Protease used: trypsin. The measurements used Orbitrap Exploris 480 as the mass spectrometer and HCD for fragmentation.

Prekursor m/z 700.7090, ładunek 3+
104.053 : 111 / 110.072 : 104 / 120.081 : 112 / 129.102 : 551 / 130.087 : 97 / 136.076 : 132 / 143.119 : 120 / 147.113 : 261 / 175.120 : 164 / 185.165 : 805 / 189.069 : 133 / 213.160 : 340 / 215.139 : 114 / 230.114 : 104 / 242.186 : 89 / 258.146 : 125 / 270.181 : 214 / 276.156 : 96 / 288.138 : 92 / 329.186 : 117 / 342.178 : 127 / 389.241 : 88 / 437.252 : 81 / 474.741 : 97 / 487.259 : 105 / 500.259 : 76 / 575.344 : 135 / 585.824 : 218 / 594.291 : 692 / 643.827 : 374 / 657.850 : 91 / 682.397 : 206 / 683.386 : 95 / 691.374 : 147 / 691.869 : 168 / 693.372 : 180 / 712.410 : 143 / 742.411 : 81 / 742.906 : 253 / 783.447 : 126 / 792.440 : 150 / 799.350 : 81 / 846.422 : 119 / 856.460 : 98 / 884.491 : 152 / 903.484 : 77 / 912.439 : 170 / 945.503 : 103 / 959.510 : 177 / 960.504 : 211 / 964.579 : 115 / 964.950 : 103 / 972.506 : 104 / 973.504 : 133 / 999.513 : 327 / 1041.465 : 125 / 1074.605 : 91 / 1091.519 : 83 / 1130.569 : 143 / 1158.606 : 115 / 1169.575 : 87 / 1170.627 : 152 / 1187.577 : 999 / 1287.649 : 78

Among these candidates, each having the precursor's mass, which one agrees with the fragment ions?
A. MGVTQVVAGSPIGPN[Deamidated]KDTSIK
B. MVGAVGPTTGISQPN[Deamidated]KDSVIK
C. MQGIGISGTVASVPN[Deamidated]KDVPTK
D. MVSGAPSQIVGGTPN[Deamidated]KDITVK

Selected: A, MGVTQVVAGSPIGPN[Deamidated]KDTSIK.

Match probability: 0.90
Annotation: 104.053 [immonium M], 129.102 [y1-H2O+], 130.087 [y1-NH3+], 147.113 [y1+], 189.069 [b2+], 242.186 [y2-H2O+], 258.146 [int GVT], 270.181 [int VVA], 288.138 [b3+], 585.824 [y11++], 657.850 [y13++], 693.372 [y14++], 742.906 [y15++], 792.440 [y16++], 856.460 [y17++], 903.484 [y8+], 912.439 [b19-NH3++], 960.504 [y9+], 1170.627 [y11+]